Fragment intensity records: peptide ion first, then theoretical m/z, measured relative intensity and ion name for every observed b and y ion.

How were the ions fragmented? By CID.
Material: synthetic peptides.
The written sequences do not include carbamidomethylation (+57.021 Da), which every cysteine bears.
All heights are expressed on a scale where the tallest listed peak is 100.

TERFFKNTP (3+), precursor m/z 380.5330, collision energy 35
116.071; 14 (y1) | 194.103; 1 (b3^2) | 217.118; 2 (y2) | 230.132; 1 (y4^2) | 231.098; 5 (b2) | 267.637; 3 (b4^2) | 341.171; 7 (b5^2) | 387.199; 2 (b3)
405.219; 3 (b6^2) | 455.251; 20 (y7^2) | 459.256; 5 (y4) | 462.240; 4 (b7^2) | 512.764; 100 (b8^2) | 519.772; 12 (y8^2) | 534.267; 2 (b4) | 606.325; 2 (y5)
681.336; 12 (b5) | 809.430; 2 (b6) | 923.473; 1 (b7)

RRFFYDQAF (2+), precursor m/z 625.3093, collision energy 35
237.123; 1 (y2) | 304.177; 1 (b4^2) | 313.210; 1 (b2) | 365.182; 2 (y3) | 385.708; 2 (b5^2) | 443.222; 100 (b6^2) | 460.278; 2 (b3) | 480.209; 1 (y4)
507.251; 5 (b7^2) | 542.770; 10 (b8^2) | 547.259; 1 (y8^2) | 607.346; 8 (b4) | 643.272; 1 (y5) | 770.410; 1 (b5) | 790.341; 1 (y6) | 885.437; 7 (b6)
937.409; 1 (y7) | 1084.532; 1 (b8) | 1093.510; 1 (y8)

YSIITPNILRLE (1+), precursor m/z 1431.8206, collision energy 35
417.246; 1 (y3) | 530.330; 3 (y4) | 578.318; 2 (b5) | 643.414; 5 (y5) | 675.371; 1 (b6) | 757.457; 1 (y6) | 789.414; 1 (b7) | 854.509; 29 (y7)
902.498; 3 (b8) | 955.557; 8 (y8) | 1015.582; 3 (b9) | 1068.641; 7 (y9) | 1171.683; 100 (b10) | 1181.725; 7 (y10) | 1268.757; 7 (y11) | 1284.767; 49 (b11)

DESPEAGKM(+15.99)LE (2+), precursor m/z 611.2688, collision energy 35
245.077; 26 (b2) | 261.145; 14 (y2) | 297.152; 1 (y5^2) | 332.109; 29 (b3) | 397.192; 1 (y7^2) | 408.180; 7 (y3) | 445.718; 98 (y8^2) | 481.200; 19 (b9^2)
489.234; 86 (y9^2) | 536.275; 9 (y4) | 537.742; 82 (b10^2) | 553.755; 4 (y10^2) | 558.204; 17 (b5) | 593.296; 61 (y5) | 629.241; 21 (b6) | 664.333; 39 (y6)
686.263; 6 (b7) | 793.376; 7 (y7) | 814.358; 10 (b8) | 890.429; 100 (y8) | 961.393; 33 (b9) | 977.461; 31 (y9) | 1074.477; 40 (b10) | 1106.503; 1 (y10)

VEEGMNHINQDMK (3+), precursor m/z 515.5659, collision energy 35
147.113; 1 (y1) | 197.094; 1 (y3^2) | 229.118; 11 (b2) | 261.123; 1 (y4^2) | 278.153; 5 (y2) | 318.145; 1 (y5^2) | 358.161; 2 (b3) | 374.687; 1 (y6^2)
393.180; 1 (y3) | 399.166; 1 (b7^2) | 415.182; 1 (b4) | 443.216; 1 (y7^2) | 455.708; 1 (b8^2) | 500.237; 2 (y8^2) | 521.239; 1 (y4) | 546.223; 1 (b5)
565.758; 2 (y9^2) | 576.759; 1 (b10^2) | 594.268; 15 (y10^2) | 634.272; 12 (b11^2) | 635.282; 2 (y5) | 658.790; 100 (y11^2) | 660.266; 12 (b6) | 723.311; 20 (y12^2)
748.366; 1 (y6) | 797.325; 1 (b7) | 885.425; 1 (y7) | 910.409; 1 (b8) | 999.468; 1 (y8) | 1024.452; 1 (b9) | 1152.510; 1 (b10)

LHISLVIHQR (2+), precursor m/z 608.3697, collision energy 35
175.119; 2 (y1) | 251.150; 56 (b2) | 303.178; 11 (y2) | 332.213; 1 (b6^2) | 364.234; 54 (b3) | 383.240; 3 (y6^2) | 440.236; 27 (y3) | 451.266; 11 (b4)
457.285; 3 (b8^2) | 483.298; 12 (y8^2) | 521.314; 15 (b9^2) | 551.828; 37 (y9^2) | 553.320; 43 (y4) | 564.350; 48 (b5) | 652.389; 40 (y5) | 663.419; 21 (b6)
765.473; 22 (y6) | 776.503; 24 (b7) | 852.505; 91 (y7) | 913.562; 23 (b8) | 965.589; 100 (y8) | 1041.620; 8 (b9) | 1102.648; 2 (y9)

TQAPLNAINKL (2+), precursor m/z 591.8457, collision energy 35
230.114; 40 (b2) | 260.197; 5 (y2) | 301.151; 35 (b3) | 374.240; 13 (y3) | 393.248; 1 (y7^2) | 398.203; 1 (b4) | 441.774; 5 (y8^2) | 477.293; 21 (y9^2)
487.324; 6 (y4) | 511.287; 11 (b5) | 526.298; 32 (b10^2) | 541.322; 3 (y10^2) | 558.361; 7 (y5) | 625.330; 3 (b6) | 672.404; 11 (y6) | 696.367; 7 (b7)
785.488; 2 (y7) | 809.452; 15 (b8) | 882.541; 100 (y8) | 923.495; 11 (b9) | 953.578; 86 (y9) | 1051.589; 2 (b10)

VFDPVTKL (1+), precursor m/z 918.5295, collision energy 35
260.197; 1 (y2) | 361.245; 11 (y3) | 362.171; 3 (b3) | 459.224; 4 (b4) | 460.313; 1 (y4) | 557.366; 100 (y5) | 558.292; 21 (b5) | 659.340; 36 (b6)
672.393; 9 (y6) | 787.435; 16 (b7) | 819.461; 1 (y7)

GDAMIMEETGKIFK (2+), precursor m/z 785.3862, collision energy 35
244.093; 7 (b3) | 294.181; 10 (y2) | 375.133; 10 (b4) | 407.265; 10 (y3) | 411.740; 1 (y7^2) | 476.261; 1 (y8^2) | 488.217; 11 (b5) | 535.360; 4 (y4)
541.781; 6 (y9^2) | 582.257; 1 (b11^2) | 592.382; 13 (y5) | 598.323; 19 (y10^2) | 619.258; 5 (b6) | 638.799; 1 (b12^2) | 663.843; 17 (y11^2) | 693.429; 21 (y6)
699.362; 73 (y12^2) | 712.333; 1 (b13^2) | 748.300; 6 (b7) | 756.875; 7 (y13^2) | 822.472; 22 (y7) | 877.343; 5 (b8) | 951.515; 42 (y8) | 978.391; 6 (b9)
1035.412; 5 (b10) | 1082.555; 100 (y9) | 1163.507; 8 (b11) | 1195.639; 29 (y10) | 1276.591; 24 (b12) | 1326.680; 3 (y11) | 1397.717; 1 (y12) | 1423.660; 14 (b13)

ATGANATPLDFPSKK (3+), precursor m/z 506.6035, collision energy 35
147.113; 1 (y1) | 173.092; 37 (b2) | 230.114; 2 (b3) | 230.150; 2 (y4^2) | 275.208; 1 (y2) | 301.151; 7 (b4) | 303.684; 16 (y5^2) | 361.198; 2 (y6^2)
362.240; 1 (y3) | 415.194; 5 (b5) | 417.740; 1 (y7^2) | 459.293; 8 (y4) | 466.266; 42 (y8^2) | 486.231; 100 (b6) | 516.790; 17 (y9^2) | 552.308; 21 (y10^2)
587.278; 1 (b7) | 606.361; 9 (y5) | 609.330; 35 (y11^2) | 644.848; 16 (y12^2) | 684.331; 1 (b8) | 686.349; 4 (b14^2) | 721.388; 10 (y6) | 723.883; 29 (y14^2)
797.415; 1 (b9) | 834.472; 2 (y7) | 912.442; 2 (b10) | 931.525; 17 (y8) | 1032.572; 1 (y9) | 1059.510; 1 (b11) | 1103.609; 1 (y10) | 1217.652; 1 (y11)
1243.595; 1 (b13)

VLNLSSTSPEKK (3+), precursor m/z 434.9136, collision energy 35
138.108; 1 (y2^2) | 147.113; 1 (y1) | 202.629; 1 (y3^2) | 213.160; 9 (b2) | 251.155; 1 (y4^2) | 275.208; 3 (y2) | 294.671; 1 (y5^2) | 327.203; 2 (b3)
345.195; 1 (y6^2) | 388.711; 1 (y7^2) | 404.250; 1 (y3) | 440.287; 1 (b4) | 488.769; 5 (y9^2) | 501.303; 1 (y4) | 545.791; 100 (y10^2) | 588.335; 1 (y5)
602.333; 23 (y11^2) | 614.351; 1 (b6) | 689.383; 1 (y6) | 715.398; 1 (b7) | 776.415; 1 (y7) | 802.430; 1 (b8) | 863.447; 1 (y8) | 976.531; 1 (y9)
1028.526; 1 (b10)

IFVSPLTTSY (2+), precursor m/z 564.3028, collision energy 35
182.081; 26 (y1) | 261.160; 23 (b2) | 269.113; 19 (y2) | 360.228; 23 (b3) | 370.161; 34 (y3) | 447.260; 63 (b4) | 471.209; 32 (y4) | 544.313; 1 (b5)
584.293; 3 (y5) | 657.397; 44 (b6) | 681.345; 100 (y6) | 758.445; 46 (b7) | 768.377; 38 (y7) | 859.492; 23 (b8) | 867.446; 9 (y8) | 946.524; 53 (b9)
1014.514; 1 (y9)

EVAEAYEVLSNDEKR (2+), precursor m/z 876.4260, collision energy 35
300.155; 2 (b3) | 303.214; 10 (y2) | 429.198; 8 (b4) | 431.225; 4 (y7^2) | 432.257; 16 (y3) | 500.235; 5 (b5) | 545.280; 2 (y9^2) | 547.283; 14 (y4)
661.326; 38 (y5) | 662.331; 31 (y11^2) | 663.298; 19 (b6) | 726.852; 33 (y12^2) | 748.358; 100 (y6) | 762.370; 29 (y13^2) | 789.370; 9 (b14^2) | 792.341; 34 (b7)
861.442; 96 (y7) | 891.409; 13 (b8) | 960.511; 41 (y8) | 1004.494; 14 (b9) | 1089.553; 54 (y9) | 1091.526; 5 (b10) | 1205.568; 4 (b11) | 1252.617; 44 (y10)
1320.595; 8 (b12) | 1323.654; 21 (y11) | 1449.638; 9 (b13) | 1452.697; 3 (y12) | 1523.734; 2 (y13) | 1577.733; 5 (b14) | 1622.802; 1 (y14)

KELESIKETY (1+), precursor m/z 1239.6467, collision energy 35
371.229; 2 (b3) | 412.171; 1 (y3) | 500.271; 3 (b4) | 540.266; 9 (y4) | 587.304; 5 (b5) | 653.350; 4 (y5) | 700.388; 52 (b6) | 740.383; 12 (y6)
828.483; 48 (b7) | 869.425; 4 (y7) | 957.525; 56 (b8) | 982.509; 16 (y8) | 1058.573; 100 (b9) | 1111.552; 10 (y9)